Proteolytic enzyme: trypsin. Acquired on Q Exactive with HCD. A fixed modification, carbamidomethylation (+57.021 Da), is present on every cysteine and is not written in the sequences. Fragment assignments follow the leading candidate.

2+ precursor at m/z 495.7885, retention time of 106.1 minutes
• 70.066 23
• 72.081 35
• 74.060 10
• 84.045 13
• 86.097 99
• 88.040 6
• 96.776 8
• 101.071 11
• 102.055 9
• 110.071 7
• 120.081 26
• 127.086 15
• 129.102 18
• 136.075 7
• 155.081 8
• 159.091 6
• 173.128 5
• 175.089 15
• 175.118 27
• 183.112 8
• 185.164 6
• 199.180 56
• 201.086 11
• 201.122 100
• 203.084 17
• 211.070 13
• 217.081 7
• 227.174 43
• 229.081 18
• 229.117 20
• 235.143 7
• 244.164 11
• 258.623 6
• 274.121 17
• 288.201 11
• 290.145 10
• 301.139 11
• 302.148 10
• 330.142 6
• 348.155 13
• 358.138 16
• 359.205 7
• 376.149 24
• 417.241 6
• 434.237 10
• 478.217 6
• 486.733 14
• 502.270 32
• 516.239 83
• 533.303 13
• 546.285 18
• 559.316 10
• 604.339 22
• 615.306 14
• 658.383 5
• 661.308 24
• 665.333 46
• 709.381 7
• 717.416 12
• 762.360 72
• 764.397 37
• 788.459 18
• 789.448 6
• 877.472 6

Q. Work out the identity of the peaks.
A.
ion	m/z
y1 +R	175.118
y5	502.270
y6 +Y	665.333
y7 +V	764.397
b2 +LL	227.174
a2	199.180
imm V	72.081
imm Q-NH3	84.045
imm L/I	86.097
imm Q	101.071
imm Y	136.075

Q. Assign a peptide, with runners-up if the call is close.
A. LLVYGAQAR - 0.99
Another precursor seems to contribute: DLTDEELR (2+), giving b2 229.117, y2 288.201, y3 417.241, y4 546.285, y5 661.308, y6 762.360